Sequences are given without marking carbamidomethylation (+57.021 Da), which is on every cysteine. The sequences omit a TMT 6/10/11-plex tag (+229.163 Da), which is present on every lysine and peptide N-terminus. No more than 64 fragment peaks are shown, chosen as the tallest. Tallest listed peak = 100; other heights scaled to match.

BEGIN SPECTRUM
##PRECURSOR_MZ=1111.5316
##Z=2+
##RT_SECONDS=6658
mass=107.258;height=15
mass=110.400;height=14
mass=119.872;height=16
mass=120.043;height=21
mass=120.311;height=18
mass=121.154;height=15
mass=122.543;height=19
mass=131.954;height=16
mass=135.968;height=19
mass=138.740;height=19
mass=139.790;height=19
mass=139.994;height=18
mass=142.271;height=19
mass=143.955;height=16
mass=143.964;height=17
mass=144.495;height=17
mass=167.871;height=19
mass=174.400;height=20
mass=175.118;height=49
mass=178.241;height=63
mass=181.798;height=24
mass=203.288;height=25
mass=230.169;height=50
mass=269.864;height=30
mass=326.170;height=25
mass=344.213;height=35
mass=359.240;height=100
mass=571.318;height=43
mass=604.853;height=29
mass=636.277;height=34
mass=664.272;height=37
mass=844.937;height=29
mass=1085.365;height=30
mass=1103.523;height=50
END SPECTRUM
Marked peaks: y1 175.118, y3 359.240, y5 571.318, b1 344.213, b3 664.272, a3 636.277, internal LPD 326.170, whole tag 230.169
Best candidate: NCCLTNTGCEVLPDALR, good
Chemical formula: C87[13C]4H153N26[15N]O31S3
Error: -0.3 ppm
Intensity explained: 38%
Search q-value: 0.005
From protein: Ribonuclease inhibitor (RNH1, A0ABI7W5Q9)
Species: Felis catus

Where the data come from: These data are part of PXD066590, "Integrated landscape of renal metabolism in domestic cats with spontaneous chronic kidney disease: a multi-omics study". The sample comes from Felis catus. Sample conditions: material: kidney cortex. Cleavage enzyme: trypsin. Acquisition was done on Orbitrap Fusion Lumos.